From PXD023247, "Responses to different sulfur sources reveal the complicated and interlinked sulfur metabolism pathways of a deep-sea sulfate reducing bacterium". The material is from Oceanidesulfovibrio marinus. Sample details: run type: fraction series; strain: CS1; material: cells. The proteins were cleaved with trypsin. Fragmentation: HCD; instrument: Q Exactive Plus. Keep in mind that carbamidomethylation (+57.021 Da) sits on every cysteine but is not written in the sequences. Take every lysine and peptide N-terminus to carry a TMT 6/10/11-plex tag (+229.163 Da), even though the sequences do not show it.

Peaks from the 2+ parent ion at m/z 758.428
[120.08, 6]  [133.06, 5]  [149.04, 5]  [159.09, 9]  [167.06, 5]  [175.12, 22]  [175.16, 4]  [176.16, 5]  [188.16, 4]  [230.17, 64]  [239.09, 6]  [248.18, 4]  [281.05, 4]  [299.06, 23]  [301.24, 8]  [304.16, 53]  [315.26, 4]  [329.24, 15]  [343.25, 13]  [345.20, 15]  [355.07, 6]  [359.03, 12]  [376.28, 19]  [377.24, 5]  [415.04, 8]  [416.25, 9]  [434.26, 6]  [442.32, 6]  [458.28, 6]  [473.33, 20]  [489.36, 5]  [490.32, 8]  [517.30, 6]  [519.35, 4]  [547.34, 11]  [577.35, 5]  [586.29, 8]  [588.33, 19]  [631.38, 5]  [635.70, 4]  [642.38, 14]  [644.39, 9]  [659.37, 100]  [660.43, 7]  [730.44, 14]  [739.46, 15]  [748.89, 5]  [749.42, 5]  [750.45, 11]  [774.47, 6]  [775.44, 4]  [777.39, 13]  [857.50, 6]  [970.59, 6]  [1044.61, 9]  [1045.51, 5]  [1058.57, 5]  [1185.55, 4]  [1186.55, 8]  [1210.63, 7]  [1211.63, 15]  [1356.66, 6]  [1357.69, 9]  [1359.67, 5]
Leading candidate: DLGFDSYLK
How sure: 0.90
Next best: none in contention
Modified residues: only the fixed ones
Elemental formula: C65[13C]8H112N12[15N]2O20
Theoretical neutral mass: 1514.8386 Da
Observed mass: 1514.841 Da
Order taken from the database: G3-D5, S6-Y7
Explained peaks: tag ion (230.17) | y1 (376.28) | b1 (345.20) | y4 (739.46) | b5 (777.39) | b2 (458.28) | Imm-F (120.08) | parent-H2O 2+ (749.42) | y7 (1058.57) | y2 (489.36)
Apparently also in the isolation window: FGIINVGNPK (2+), giving b2 (434.26) | y2 (473.33) | b3 (547.34) | y4 (644.39) | b4 (660.43) | b5 (774.47) | y6 (857.50) | y7 (970.59) | b8 (1044.61)